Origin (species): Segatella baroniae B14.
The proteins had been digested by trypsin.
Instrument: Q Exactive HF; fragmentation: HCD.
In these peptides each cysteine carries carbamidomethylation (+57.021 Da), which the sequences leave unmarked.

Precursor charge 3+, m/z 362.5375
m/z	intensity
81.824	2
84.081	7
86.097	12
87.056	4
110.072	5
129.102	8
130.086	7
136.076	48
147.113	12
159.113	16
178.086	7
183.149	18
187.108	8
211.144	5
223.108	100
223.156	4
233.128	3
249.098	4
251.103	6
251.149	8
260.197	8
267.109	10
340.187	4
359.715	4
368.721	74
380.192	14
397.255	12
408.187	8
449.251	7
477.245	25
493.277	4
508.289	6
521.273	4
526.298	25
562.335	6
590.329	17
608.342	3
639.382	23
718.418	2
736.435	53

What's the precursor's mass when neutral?
1084.591 Da. Working: subtract the proton mass 1.00728 from the m/z, then multiply by 3.

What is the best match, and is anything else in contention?
1. VSYPIEHIK (firm, 99%)

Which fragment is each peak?
int SY-CO at 223.108; y_6²⁺ at 368.721; y_6 at 736.435; imm Y at 136.076; int PIEH at 477.245; y_4 at 526.298; y_5 at 639.382; int PI-CO at 183.149; int PIEHI at 590.329; a_2 at 159.113; int IEH at 380.192; y_1 at 147.113; y_3 at 397.255; imm L/I at 86.097; int EH at 267.109; b_2 at 187.108; y_1-H2O at 129.102; int HI at 251.149; y_2 at 260.197; imm K-NH3 at 84.081; y_1-NH3 at 130.086; y_4-H2O at 508.289; int SY at 251.103; imm H at 110.072; int PI at 211.144; int PIE at 340.187; int HI-CO at 223.156; int EH-H2O at 249.098; int IEHI at 493.277; y_6-H2O²⁺ at 359.715; y_6-H2O at 718.418

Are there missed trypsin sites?
It has none.

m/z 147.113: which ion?
The annotation at m/z 147.113 is y_1, which stands for the last residue (K), charge 1+.